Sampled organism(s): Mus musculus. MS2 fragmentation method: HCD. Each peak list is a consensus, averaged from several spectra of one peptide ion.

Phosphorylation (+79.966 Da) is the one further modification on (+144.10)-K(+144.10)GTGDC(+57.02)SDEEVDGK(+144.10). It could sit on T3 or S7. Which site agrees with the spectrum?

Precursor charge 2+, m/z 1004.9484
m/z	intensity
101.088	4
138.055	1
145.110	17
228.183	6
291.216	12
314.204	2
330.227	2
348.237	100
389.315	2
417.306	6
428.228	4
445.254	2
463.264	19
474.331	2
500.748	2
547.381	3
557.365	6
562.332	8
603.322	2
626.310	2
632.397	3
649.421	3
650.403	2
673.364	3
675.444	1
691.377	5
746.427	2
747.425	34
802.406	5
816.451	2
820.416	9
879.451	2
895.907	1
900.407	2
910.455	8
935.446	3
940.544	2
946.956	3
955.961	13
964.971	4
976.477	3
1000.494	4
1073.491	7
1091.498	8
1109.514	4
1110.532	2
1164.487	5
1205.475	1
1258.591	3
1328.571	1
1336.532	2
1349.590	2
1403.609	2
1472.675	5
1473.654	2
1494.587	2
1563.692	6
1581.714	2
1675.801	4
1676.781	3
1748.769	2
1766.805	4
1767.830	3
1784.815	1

ion(s): b4 at 632.397 and b5 at 747.425 | fits: S7 | does not fit: T3. Modified at S7: (+144.10)-K(+144.10)GTGDC(+57.02)S(+79.97)DEEVDGK(+144.10).

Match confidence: very strong
Fragment assignments: cleaved tag = 145.110, y1 = 291.216, y2-H2O = 330.227, y2 = 348.237, a1 = 389.315, b1 = 417.306, y3-H2O = 445.254, y3 = 463.264, b2 = 474.331, a3 = 547.381, b3-H2O = 557.365, y4 = 562.332, b4 = 632.397, y5-H2O = 673.364, y5 = 691.377, b5 = 747.425, y6-H2O = 802.406, y6 = 820.416, y7 = 935.446, parent-H3PO4²⁺ = 955.961, b7-H3PO4 = 976.477, b8-H3PO4 = 1091.498, y9-H3PO4 = 1164.487, y11-H3PO4 = 1336.532, b10-H3PO4 = 1349.590, b12-H3PO4 = 1563.692